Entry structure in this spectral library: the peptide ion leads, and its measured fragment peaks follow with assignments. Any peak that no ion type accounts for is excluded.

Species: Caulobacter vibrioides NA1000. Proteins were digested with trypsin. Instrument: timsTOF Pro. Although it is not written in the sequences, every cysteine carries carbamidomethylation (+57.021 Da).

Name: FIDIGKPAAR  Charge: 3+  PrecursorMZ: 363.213
233.162 9 a2
300.161 9 y3-NH3
317.189 7 y3
354.213 14 int GKPA
376.187 3 b3
414.247 87 y4
542.339 11 y5
582.337 6 y6-NH3
599.361 100 y6
712.448 13 y7
827.472 33 y8
Posterior probability: 0.99